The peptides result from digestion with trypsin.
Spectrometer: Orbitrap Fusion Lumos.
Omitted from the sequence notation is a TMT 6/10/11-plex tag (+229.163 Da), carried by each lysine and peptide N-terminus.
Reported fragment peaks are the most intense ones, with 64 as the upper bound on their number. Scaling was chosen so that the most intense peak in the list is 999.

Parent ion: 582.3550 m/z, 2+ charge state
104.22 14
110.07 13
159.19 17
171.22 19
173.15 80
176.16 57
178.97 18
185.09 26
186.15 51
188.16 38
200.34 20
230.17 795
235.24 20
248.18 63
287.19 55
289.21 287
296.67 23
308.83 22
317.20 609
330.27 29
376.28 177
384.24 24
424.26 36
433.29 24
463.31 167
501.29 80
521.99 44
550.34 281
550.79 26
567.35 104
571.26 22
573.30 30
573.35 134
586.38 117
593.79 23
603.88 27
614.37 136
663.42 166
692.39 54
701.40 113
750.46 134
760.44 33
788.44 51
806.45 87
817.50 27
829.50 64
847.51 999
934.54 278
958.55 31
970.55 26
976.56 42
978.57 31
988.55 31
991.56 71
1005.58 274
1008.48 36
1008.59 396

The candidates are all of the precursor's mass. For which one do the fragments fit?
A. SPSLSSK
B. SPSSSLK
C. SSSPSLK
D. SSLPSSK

Choice A (SPSLSSK). For the b and y ions, the match counts are 12 for A, 8 for B, 5 for C and 9 for D.

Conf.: 99%
Annotation: 185.09 [int. PS], 230.17 [tag ion], 289.21 [a(1)], 317.20 [b(1)], 376.28 [y(1)], 424.26 [y(6)^2], 463.31 [y(2)], 501.29 [b(3)], 550.34 [y(3)], 573.35 [p-H2O^2], 586.38 [a(4)], 614.37 [b(4)], 663.42 [y(4)], 701.40 [b(5)], 750.46 [y(5)], 760.44 [a(6)], 788.44 [b(6)], 829.50 [y(6)-H2O], 847.51 [y(6)]